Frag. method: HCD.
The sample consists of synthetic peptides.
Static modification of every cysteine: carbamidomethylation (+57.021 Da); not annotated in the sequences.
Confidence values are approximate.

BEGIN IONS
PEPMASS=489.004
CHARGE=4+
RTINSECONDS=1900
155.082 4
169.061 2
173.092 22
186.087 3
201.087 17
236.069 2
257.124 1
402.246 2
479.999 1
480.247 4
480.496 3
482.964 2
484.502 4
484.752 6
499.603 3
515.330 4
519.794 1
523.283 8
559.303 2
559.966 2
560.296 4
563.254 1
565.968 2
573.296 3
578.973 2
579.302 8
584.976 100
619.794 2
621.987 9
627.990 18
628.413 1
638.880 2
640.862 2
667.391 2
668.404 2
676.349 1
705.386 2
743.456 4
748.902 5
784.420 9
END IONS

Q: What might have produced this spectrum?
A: AEGQASENKWSHLLVQR (firm, 99%)

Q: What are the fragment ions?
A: 584.98 y15+++, 173.09 a2, 627.99 y16+++, 201.09 b2, 784.42 y13++, 523.28 y13+++, 484.75 p-H2O++++ isotope, 748.90 y12++, 484.50 p-H2O++++, 515.33 y4, 186.09 internal GQ, 499.60 y12+++, 565.97 y14+++, 402.25 y3, 640.86 y10++, 705.39 y11++, 628.41 y5, 519.79 y8++, 257.12 internal GQA

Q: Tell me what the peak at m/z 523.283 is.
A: m/z 523.283 is identified as y13+++, representing the last 13 residues (ASENKWSHLLVQR), charge 3+.

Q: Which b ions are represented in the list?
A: b2.